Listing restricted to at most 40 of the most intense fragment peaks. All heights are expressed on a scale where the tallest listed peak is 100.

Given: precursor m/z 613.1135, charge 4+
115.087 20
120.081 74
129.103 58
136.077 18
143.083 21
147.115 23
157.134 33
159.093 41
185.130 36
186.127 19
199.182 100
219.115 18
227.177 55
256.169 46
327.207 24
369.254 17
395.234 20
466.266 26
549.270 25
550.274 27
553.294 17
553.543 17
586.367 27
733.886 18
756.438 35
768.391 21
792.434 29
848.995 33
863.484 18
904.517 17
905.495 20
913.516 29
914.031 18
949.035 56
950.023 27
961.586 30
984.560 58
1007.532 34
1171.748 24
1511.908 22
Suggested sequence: LLAALAAEGKPQDPLFQQIVAKK - highly likely, 90%
PTMs: none; Formula: C113H189N29O31; Monoisotopic mass: 2448.4104 Da; Precursor error: +5.9 ppm; Matched intensity: 65%; Bond coverage: 10 of 22; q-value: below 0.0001; Species: Acididesulfobacillus acetoxydans
What each peak is: 115.09 is internal AA-CO, 120.08 is F immonium, 129.10 is y1-H2O, 143.08 is internal AA, 147.12 is y1, 157.13 is internal LA-CO, 185.13 is internal LA, 186.13 is internal GK, 199.18 is a2, 227.18 is b2, 256.17 is internal LAA, 327.21 is internal AALA, 369.25 is b4, 586.37 is y10++, 756.44 is y13++, 849.00 is y15++, 904.52 is y16-H2O++, 913.52 is y16++, 949.04 is y17++, 961.59 is y8, 984.56 is y18++

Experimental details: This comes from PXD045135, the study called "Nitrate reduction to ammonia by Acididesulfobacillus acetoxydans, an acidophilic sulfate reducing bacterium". The sample analysed here came from Acididesulfobacillus acetoxydans. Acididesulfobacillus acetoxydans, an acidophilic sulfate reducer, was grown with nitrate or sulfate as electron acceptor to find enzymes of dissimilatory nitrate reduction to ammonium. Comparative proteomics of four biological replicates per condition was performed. Experimental condition: strain: DSM 29876; material: cells; medium: anoxic basal medium with glycerol and yeast extract; time: mid-exponential phase; treatment: nitrate as electron acceptor (20 mM nitrate). Protein cleavage by trypsin. Recorded with HCD fragmentation (instrument: Orbitrap Exploris 480).